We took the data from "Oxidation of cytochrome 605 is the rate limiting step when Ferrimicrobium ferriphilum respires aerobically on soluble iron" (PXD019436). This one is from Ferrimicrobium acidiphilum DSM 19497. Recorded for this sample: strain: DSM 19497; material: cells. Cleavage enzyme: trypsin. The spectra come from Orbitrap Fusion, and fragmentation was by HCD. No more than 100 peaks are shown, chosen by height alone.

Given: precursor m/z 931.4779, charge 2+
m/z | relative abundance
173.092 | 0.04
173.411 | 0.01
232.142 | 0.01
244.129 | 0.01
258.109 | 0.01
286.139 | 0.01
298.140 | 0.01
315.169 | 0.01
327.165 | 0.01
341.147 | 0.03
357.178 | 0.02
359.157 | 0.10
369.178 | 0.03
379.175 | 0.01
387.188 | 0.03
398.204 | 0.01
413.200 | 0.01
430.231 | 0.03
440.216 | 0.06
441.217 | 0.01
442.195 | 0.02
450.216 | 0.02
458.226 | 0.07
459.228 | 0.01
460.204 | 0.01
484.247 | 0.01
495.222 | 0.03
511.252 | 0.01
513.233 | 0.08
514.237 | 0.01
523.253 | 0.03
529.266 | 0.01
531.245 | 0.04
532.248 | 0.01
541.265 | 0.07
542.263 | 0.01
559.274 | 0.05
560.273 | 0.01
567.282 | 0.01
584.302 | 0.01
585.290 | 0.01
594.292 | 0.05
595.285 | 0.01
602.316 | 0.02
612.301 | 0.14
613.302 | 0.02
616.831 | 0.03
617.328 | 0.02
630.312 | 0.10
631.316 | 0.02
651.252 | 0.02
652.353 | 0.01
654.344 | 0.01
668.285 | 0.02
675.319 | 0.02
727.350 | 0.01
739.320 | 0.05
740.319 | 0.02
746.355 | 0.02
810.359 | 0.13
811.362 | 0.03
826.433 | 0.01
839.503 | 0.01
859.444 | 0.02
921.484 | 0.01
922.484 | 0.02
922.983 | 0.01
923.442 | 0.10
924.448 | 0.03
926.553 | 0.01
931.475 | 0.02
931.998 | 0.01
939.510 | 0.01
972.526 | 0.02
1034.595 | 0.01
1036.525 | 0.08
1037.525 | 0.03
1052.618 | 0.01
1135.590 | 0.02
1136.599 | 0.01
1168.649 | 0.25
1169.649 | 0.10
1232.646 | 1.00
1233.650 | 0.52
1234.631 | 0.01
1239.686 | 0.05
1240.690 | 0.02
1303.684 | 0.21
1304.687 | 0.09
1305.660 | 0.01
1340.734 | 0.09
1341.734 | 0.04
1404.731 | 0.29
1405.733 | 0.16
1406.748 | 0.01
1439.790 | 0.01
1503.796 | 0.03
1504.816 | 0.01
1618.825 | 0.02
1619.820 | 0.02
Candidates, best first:
1. TAADVTAPVLLAAW(+31.99)AM(+15.99)GR - 90%
PTMs: dioxidation on W14 and oxidation on M16
Calculated mass: 1860.9404 Da
Explained intensity: 89%
Backbone bonds with an ion: 15 of 17
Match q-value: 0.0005
Protein: Prolipoprotein diacylglyceryl transferase (lgt, A0A0D8FWM8)
Protein positions: 117-134
Taxon: Ferrimicrobium acidiphilum
Neutral mass: 1860.941 Da
Peak identities: 232.142 = y2 | 379.175 = y3 | 450.216 = y4 | 668.285 = y5 | 739.320 = y6 | 810.359 = y7 | 923.442 = y8 | 1036.525 = y9 | 1135.590 = y10 | 1232.646 = y11 | 616.831 = y11(2+) | 1303.684 = y12 | 652.353 = y12(2+) | 1404.731 = y13 | 1503.796 = y14 | 1618.825 = y15 | 173.092 = b2 | 244.129 = b3 | 359.157 = b4 | 458.226 = b5 | 559.274 = b6 | 630.312 = b7 | 826.433 = b9 | 939.510 = b10 | 651.252 = y5-NH3 | 675.319 = y6-CH4SO | 746.355 = y7-CH4SO | 859.444 = y8-CH4SO | 972.526 = y9-CH4SO | 1168.649 = y11-CH4SO | 1239.686 = y12-CH4SO | 1340.734 = y13-CH4SO | 341.147 = b4-H2O | 440.216 = b5-H2O | 541.265 = b6-H2O | 612.301 = b7-H2O | 1034.595 = b11-H2O | 430.231 = a5 | 602.316 = a7 | 922.484 = prec-H2O(2+) | 931.475 = prec(2+) | 258.109 = internal AAD | 286.139 = internal ADV | 357.178 = internal AADV | 387.188 = internal ADVT | 441.217 = b5-H2O M+1 | 459.228 = b5 M+1 | 560.273 = b6 M+1 | 613.302 = b7-H2O M+1 | 617.328 = y11(2+) M+1 | 631.316 = b7 M+1 | 740.319 = y6 M+1 | 811.362 = y7 M+1 | 922.983 = prec-H2O(2+) M+1 | 924.448 = y8 M+1 | 1037.525 = y9 M+1 | 1136.599 = y10 M+1 | 1169.649 = y11-CH4SO M+1 | 1233.650 = y11 M+1 | 1240.690 = y12-CH4SO M+1 | 1304.687 = y12 M+1 | 1341.734 = y13-CH4SO M+1 | 1405.733 = y13 M+1 | 1406.748 = y13 M+2 | 1619.820 = y15 M+1